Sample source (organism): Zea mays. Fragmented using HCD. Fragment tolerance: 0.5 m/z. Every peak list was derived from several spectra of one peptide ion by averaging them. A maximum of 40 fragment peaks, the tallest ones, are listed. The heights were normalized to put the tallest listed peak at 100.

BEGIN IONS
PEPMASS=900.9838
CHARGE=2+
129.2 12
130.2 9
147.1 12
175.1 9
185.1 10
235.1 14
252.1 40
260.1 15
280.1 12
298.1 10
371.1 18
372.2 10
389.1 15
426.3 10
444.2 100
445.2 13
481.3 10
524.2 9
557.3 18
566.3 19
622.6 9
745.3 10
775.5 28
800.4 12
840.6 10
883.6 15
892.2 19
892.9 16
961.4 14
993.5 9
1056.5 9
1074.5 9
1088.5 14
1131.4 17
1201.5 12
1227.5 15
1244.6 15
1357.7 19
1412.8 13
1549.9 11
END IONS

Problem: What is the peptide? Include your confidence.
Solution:
1) NHHNELTDLGIIPSLK: 0.99

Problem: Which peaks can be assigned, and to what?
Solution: {"y1": 147.1, "y2": 260.1, "y4": 444.2, "y5": 557.3, "y8": 840.6, "y13": 1412.8, "y14": 1549.9, "y14++": 775.5, "b2": 252.1, "b3": 389.1, "b6": 745.3, "b8": 961.4, "b8++": 481.3, "b9": 1074.5, "b10": 1131.4, "b10++": 566.3, "b11": 1244.6, "b12": 1357.7, "y1-H2O": 129.2, "y4-H2O": 426.3, "b2-NH3": 235.1, "b3-H2O": 371.1, "b11-NH3": 1227.5, "y10 or b9-H2O": 1056.5, "prec-H2O++": 892.2, "y4 13C": 445.2}